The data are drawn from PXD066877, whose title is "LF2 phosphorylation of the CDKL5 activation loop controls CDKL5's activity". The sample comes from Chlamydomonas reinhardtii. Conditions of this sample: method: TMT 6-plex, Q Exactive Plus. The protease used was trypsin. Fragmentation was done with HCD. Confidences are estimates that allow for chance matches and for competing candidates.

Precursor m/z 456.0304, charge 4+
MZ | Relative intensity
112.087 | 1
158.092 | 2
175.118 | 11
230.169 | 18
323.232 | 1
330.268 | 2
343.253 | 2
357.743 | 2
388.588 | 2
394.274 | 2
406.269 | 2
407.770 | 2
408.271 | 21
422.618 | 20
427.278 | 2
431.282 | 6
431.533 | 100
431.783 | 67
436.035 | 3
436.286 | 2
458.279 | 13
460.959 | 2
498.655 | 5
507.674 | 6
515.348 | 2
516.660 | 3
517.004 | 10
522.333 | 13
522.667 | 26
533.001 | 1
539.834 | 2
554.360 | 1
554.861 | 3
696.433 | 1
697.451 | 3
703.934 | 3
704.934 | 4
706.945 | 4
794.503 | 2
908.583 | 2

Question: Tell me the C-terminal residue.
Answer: Arginine (R)

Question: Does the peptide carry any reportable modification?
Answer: Yes. On the peptide: a TMT 6/10/11-plex tag on the N-terminus, a TMT 6/10/11-plex tag on K3, phosphorylation on S6 and a TMT 6/10/11-plex tag on K8.

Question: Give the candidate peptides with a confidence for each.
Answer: (tmt)-LDK(tmt)PPS(ph)IK(tmt)R
Confidence: 0.99

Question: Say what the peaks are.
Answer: 175.118 [y1] | 323.232 [y3++] | 343.253 [b1] | 458.279 [b2] | 408.271 [b3++] | 158.092 [y1-NH3] | 515.348 [y2-NH3] | 357.743 [y4-H3PO4++] | 406.269 [y5-H3PO4++] | 908.583 [y6-H3PO4] | 539.834 [b6-H3PO4++] | 431.533 [p-H3PO4++++] | 112.087 [imm(R-NH3)] | 230.169 [intact tag] | 431.783 [p-H3PO4++++ isotope]

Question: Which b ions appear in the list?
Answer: b1, b2 and b3.

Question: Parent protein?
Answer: MIR domain-containing protein (CHLRE_16g665450v5, A0A2K3CTW4), residues 2309 to 2317.

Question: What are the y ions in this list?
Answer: y1 and y3.